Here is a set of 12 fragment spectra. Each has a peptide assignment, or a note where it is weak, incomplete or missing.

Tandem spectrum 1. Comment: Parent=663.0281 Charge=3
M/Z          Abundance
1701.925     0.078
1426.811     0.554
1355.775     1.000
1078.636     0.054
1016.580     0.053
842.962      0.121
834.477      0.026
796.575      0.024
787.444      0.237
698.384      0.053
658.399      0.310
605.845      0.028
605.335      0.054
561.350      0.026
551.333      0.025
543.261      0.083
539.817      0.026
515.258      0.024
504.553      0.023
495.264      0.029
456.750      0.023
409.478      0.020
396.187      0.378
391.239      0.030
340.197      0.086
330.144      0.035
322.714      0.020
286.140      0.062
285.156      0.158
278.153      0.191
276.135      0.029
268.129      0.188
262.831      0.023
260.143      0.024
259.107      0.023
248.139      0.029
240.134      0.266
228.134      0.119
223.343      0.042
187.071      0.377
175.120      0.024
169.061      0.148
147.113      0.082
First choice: EGVQFAPGGKETKPAVIMK - near certain
Calculated mass: 1986.0608 Da; Backbone bonds with an ion: 11 of 18; Precursor neutral mass: 1986.062 Da
Assignments: y1 at 147.113, b2-H2O at 169.061, b2 at 187.071, int. VQ at 228.134, int. QF-CO at 248.139, y2-H2O at 260.143, b3-H2O at 268.129, int. QF at 276.135, y2 at 278.153, int. GVQ at 285.156, b3 at 286.140, int. PGGK at 340.197, y3 at 391.239, b4-H2O at 396.187, b5-H2O at 543.261, y5 at 561.350, y6 at 658.399, y15(2+) at 787.444, y16-NH3(2+) at 842.962, y9 at 1016.580, y13 at 1355.775, y14 at 1426.811, y16 at 1701.925

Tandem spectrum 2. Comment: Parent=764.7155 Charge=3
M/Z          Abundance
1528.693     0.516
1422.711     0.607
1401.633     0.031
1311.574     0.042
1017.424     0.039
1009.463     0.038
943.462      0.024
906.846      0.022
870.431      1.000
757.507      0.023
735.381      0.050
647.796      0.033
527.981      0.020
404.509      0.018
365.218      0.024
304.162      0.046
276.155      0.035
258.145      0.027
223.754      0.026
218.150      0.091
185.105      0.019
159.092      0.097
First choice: RVQLEEDPGRLVYEGGSMEK - toss-up
Precursor neutral mass: 2291.125 Da
Assignments: y2-H2O at 258.145, y2 at 276.155, b7 at 870.431, b17(2+) at 943.462, y13 at 1422.711

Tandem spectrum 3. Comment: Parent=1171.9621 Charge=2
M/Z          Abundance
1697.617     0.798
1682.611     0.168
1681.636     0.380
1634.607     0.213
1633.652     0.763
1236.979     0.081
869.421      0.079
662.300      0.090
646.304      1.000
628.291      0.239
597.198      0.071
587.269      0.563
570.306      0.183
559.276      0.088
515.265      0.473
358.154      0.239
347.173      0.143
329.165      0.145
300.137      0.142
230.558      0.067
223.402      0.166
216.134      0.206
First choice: SKMPAMPPGGGGMGGGMGGMGGM(+15.99)GME - long shot; SKMPAMPPGGGGMGGGMGGMGGMGM(+15.99)E - long shot
The peaks do not settle the modification site.
Precursor neutral mass: 2341.910 Da
Assignments (first sequence): b2 at 216.134, int. MPA at 300.137, b3-H2O at 329.165, b3 at 347.173, b5 at 515.265, y6 at 597.198, b6-H2O at 628.291, b6 at 646.304, y20 at 1697.617

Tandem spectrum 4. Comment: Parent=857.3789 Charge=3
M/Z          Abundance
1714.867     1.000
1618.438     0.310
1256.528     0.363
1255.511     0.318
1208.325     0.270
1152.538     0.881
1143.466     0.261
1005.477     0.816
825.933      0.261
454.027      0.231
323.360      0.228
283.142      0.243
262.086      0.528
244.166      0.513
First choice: TC(+57.02)PTHGETEELYFGSYEMYKK - toss-up
Precursor neutral mass: 2569.115 Da
Assignments: b2 at 262.086, y8 at 1005.477, y9 at 1152.538, b11 at 1255.511

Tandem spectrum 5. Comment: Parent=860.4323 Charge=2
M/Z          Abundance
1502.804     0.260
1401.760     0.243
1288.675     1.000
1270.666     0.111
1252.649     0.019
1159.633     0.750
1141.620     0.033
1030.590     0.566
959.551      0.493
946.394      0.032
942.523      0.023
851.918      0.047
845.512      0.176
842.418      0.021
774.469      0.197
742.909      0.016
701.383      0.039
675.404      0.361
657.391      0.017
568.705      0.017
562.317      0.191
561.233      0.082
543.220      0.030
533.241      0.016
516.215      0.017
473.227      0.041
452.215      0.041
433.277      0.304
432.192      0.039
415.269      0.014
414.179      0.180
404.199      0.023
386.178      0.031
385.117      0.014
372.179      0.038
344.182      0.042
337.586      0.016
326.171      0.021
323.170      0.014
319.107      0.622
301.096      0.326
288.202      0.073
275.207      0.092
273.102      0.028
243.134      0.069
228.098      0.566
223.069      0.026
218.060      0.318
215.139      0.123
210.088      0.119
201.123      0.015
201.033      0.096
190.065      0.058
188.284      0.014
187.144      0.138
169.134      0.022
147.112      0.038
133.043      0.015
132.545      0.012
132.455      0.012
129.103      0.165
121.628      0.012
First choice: GC(+57.02)TLEEANAVLEGTKK - near certain
Calculated mass: 1718.8509 Da; Backbone bonds with an ion: 13 of 15; Precursor neutral mass: 1718.850 Da
Assignments: y1-H2O at 129.103, C(cam) immonium at 133.043, y1 at 147.112, int. TL-CO at 187.144, a2 at 190.065, int. TL at 215.139, b2 at 218.060, int. LE at 243.134, y2 at 275.207, b3-H2O at 301.096, b3 at 319.107, int. TLE-H2O at 326.171, int. TLE at 344.182, int. LEE at 372.179, a4 at 404.199, b4-H2O at 414.179, y4-H2O at 415.269, b4 at 432.192, y4 at 433.277, int. TLEE at 473.227, a5 at 533.241, b5-H2O at 543.220, b5 at 561.233, y5 at 562.317, y6-H2O at 657.391, y6 at 675.404, y13(2+) at 701.383, y7 at 774.469, y8 at 845.512, precursor-NH3(2+) at 851.918, y9-NH3 at 942.523, b9 at 946.394, y9 at 959.551, y10 at 1030.590, y11-H2O at 1141.620, y11 at 1159.633, y12-H2O at 1270.666, y12 at 1288.675, y13 at 1401.760, y14 at 1502.804

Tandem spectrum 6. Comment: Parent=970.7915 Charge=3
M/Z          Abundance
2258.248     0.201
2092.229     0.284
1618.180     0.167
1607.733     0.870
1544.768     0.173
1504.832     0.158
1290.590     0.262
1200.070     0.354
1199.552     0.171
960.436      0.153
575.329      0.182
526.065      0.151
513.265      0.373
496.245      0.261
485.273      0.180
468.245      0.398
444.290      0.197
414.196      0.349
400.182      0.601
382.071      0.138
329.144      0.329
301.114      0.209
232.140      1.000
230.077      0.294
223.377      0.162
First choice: IADNVSFEDAAAVSMVGM(+15.99)TSWHMLVGR - very likely
Calculated mass: 2909.3510 Da; Backbone bonds with an ion: 7 of 26; Precursor neutral mass: 2909.353 Da
Assignments: int. DN at 230.077, y2 at 232.140, int. ADN at 301.114, int. DNV at 329.144, int. ADNV at 400.182, b4 at 414.196, y4 at 444.290, b5-NH3 at 496.245, b5 at 513.265, y5 at 575.329, y22(2+) at 1199.552, y11 at 1290.590, y14 at 1607.733

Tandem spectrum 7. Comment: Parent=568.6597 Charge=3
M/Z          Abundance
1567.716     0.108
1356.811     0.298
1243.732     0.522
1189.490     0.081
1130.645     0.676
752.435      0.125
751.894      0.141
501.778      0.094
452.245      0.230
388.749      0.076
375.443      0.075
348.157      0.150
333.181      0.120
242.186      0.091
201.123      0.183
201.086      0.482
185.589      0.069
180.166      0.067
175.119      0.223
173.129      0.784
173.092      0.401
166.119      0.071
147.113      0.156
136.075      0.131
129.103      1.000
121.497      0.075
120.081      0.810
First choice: EAFLLKVPC(+57.02)ITTRR - near certain
Calculated mass: 1702.9552 Da; Backbone bonds with an ion: 7 of 13; Precursor neutral mass: 1702.957 Da
Assignments: F immonium at 120.081, a2 at 173.092, y1 at 175.119, b2 at 201.086, int. LK at 242.186, b3 at 348.157, y7(2+) at 452.245, y8(2+) at 501.778, y12(2+) at 752.435, y9 at 1130.645, y10 at 1243.732, y11 at 1356.811

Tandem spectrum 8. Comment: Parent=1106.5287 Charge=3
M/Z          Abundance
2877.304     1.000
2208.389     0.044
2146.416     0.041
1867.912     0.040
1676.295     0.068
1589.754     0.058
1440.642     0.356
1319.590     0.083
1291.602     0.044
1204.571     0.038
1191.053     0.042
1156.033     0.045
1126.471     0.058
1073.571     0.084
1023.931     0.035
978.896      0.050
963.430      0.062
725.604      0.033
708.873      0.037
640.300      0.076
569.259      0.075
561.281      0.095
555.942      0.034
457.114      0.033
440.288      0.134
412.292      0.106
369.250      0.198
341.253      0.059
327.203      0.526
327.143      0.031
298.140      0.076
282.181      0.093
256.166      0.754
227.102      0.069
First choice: LAALAPEAEAAAGENADYAAKDLQGMVDWAER - very likely
Calculated mass: 3316.5670 Da; Backbone bonds with an ion: 9 of 31; Precursor neutral mass: 3316.564 Da
Assignments: b3 at 256.166, int. LAP at 282.181, int. APE at 298.140, int. AALA at 327.203, a4 at 341.253, b4 at 369.250, a5 at 412.292, b5 at 440.288, y4 at 561.281, int. PEAEAA at 569.259, y8 at 963.430, y22(2+) at 1191.053, y10 at 1204.571, y11 at 1319.590, y14 at 1589.754

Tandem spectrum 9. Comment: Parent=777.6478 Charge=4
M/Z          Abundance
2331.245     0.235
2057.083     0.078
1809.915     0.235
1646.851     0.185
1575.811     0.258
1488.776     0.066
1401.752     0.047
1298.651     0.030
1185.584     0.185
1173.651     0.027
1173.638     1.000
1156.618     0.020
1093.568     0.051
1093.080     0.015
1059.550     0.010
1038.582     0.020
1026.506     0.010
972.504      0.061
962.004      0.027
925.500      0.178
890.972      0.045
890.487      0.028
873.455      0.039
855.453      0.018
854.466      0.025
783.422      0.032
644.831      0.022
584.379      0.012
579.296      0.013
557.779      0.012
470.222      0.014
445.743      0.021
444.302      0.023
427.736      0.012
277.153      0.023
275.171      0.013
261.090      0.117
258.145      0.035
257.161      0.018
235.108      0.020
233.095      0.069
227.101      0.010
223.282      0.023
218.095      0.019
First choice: MEPEDKSILAAIYASSLDPSVPAYDRLR - very likely
Calculated mass: 3106.5645 Da; Backbone bonds with an ion: 12 of 27; Precursor neutral mass: 3106.562 Da
Assignments: int. EP at 227.101, a2 at 233.095, int. YA at 235.108, b2 at 261.090, int. IY at 277.153, y3 at 444.302, y7(2+) at 445.743, int. PEDK at 470.222, b10(2+) at 557.779, y11(2+) at 644.831, y7-NH3 at 873.455, y7 at 890.487, y17(2+) at 962.004, y9-NH3 at 1059.550, y10-NH3 at 1156.618, y10 at 1173.638, b11 at 1185.584, b12 at 1298.651, y12 at 1401.752, y13 at 1488.776, y14 at 1575.811, y15 at 1646.851, y16 at 1809.915

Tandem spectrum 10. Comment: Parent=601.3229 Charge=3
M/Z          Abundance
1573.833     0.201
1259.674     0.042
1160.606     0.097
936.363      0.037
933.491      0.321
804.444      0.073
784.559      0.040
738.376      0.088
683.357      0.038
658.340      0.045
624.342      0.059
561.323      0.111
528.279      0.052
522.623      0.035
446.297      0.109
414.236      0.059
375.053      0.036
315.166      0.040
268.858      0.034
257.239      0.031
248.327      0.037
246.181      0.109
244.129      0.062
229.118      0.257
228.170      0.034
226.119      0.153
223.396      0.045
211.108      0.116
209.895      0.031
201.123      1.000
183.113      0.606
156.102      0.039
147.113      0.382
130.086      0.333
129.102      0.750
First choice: EVADKVNIEDKDSLVK - near certain
Calculated mass: 1800.9469 Da; Backbone bonds with an ion: 9 of 15; Precursor neutral mass: 1800.947 Da
Assignments: y1-H2O at 129.102, y1-NH3 at 130.086, y1 at 147.113, a2 at 201.123, b2-H2O at 211.108, y2-H2O at 228.170, b2 at 229.118, int. DK at 244.129, y2 at 246.181, int. ADK at 315.166, int. VADK at 414.236, y4 at 446.297, y5 at 561.323, b7-H2O at 738.376, y7 at 804.444, y8 at 933.491, y10 at 1160.606, y11 at 1259.674, y14 at 1573.833

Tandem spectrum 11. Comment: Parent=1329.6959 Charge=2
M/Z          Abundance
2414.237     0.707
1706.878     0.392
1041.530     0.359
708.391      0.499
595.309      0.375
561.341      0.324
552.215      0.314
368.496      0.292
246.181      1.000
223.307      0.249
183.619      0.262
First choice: ATIPIADENSRLYYVMLLSFDVK - toss-up
Precursor neutral mass: 2657.377 Da
Assignments: y2 at 246.181, y5 at 595.309, y6 at 708.391, b15 at 1706.878

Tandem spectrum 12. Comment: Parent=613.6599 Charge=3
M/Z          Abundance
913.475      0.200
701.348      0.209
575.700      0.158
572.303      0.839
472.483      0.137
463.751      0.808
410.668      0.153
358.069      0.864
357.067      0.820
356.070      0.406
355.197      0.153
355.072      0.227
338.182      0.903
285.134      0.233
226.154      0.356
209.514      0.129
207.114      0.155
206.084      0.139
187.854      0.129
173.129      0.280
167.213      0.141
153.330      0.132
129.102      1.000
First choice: SIHFTVIDPKEPQAEK - very likely
Calculated mass: 1837.9574 Da; Backbone bonds with an ion: 4 of 15; Precursor neutral mass: 1837.958 Da
Assignments: y1-H2O at 129.102, a2 at 173.129, b3 at 338.182, int. PKE at 355.197, y8(2+) at 463.751, y5 at 572.303, y6 at 701.348, b8 at 913.475

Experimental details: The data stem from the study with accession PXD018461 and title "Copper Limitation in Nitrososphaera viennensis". The analysed material came from Nitrososphaera viennensis EN76. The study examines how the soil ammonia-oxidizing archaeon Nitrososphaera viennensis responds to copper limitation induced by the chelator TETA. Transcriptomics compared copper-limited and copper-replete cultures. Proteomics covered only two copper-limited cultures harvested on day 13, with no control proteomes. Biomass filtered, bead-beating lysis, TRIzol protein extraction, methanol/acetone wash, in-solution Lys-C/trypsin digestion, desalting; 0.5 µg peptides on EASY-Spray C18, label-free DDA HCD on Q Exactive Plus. Peptides were generated by digestion with trypsin. Data acquired on Q Exactive Plus. Charge deconvolution was applied to those fragments whose charge was readable.